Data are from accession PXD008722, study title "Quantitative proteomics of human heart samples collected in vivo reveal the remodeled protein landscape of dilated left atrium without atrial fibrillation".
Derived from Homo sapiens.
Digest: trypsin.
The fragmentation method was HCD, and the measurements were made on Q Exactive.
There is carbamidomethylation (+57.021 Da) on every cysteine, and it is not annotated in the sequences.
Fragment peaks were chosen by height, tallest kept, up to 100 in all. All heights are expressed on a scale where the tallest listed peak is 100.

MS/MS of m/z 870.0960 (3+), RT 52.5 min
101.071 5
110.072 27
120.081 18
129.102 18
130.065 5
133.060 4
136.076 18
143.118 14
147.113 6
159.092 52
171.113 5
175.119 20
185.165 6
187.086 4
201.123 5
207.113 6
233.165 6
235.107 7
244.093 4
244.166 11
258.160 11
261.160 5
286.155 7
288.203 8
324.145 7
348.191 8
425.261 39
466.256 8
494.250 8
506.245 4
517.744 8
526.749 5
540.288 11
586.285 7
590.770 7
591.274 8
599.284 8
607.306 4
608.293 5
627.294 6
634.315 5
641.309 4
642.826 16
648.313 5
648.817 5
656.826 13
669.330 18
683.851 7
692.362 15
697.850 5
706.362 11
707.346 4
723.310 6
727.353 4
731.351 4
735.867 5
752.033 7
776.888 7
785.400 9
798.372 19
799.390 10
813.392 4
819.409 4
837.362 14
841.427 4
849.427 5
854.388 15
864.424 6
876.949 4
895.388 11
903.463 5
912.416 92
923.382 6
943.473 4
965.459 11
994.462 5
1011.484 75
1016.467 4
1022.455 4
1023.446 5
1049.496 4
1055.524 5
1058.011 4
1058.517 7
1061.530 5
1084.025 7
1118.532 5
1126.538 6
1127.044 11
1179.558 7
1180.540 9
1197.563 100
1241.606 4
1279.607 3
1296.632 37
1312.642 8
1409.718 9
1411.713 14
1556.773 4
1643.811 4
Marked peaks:
m/z 175.119: y1
m/z 288.203: y2
m/z 425.261: y3
m/z 540.288: y4
m/z 669.330: y5
m/z 798.372: y6
m/z 912.416: y7
m/z 1011.484: y8
m/z 506.245: y8++
m/z 1197.563: y9
m/z 599.284: y9++
m/z 1296.632: y10
m/z 648.817: y10++
m/z 1409.718: y11
m/z 1556.773: y12
m/z 1643.811: y13
m/z 943.473: y15++
m/z 1058.011: y17++
m/z 1126.538: y18++
m/z 813.392: y19+++
m/z 171.113: b2
m/z 494.250: b4
m/z 608.293: b5
m/z 837.362: b7
m/z 965.459: b8
m/z 526.749: b9++
m/z 1312.642: b11
m/z 656.826: b11++
m/z 1411.713: b12
m/z 706.362: b12++
m/z 895.388: y7-NH3
m/z 994.462: y8-NH3
m/z 1179.558: y9-H2O
m/z 1180.540: y9-NH3
m/z 590.770: y9-NH3++
m/z 1279.607: y10-NH3
m/z 1049.496: y17-NH3++
m/z 517.744: b9-H2O++
m/z 648.313: b11-NH3++
m/z 697.850: b12-NH3++
m/z 143.118: a2
m/z 466.256: a4
m/z 864.424: p-NH3+++
m/z 207.113: int(SF-CO)
m/z 233.165: int(FL-CO)
m/z 235.107: int(SF)
m/z 244.093: int(NE)
m/z 258.160: int(VW-CO)
m/z 261.160: int(FL)
m/z 286.155: int(VW)
m/z 324.145: int(WH)
m/z 348.191: int(SFL)
m/z 110.072: H immonium
m/z 120.081: F immonium
m/z 159.092: W immonium
m/z 591.274: y9-NH3++ isotope
m/z 1058.517: y17++ isotope
m/z 1127.044: y18++ isotope
Sequence: GIWHNDNKSFLVWVNEEDHLR
ID confidence: confident
Precursor error: +1.6 ppm; Intensity explained: 75%; Bonds covered: 19 of 20; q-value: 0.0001; Protein match: Creatine kinase M-type (CKM, P06732); Protein positions: 216-236; Organism: Homo sapiens; Observed mass: 2607.266 Da; Residues the ladder does not order: G1-I2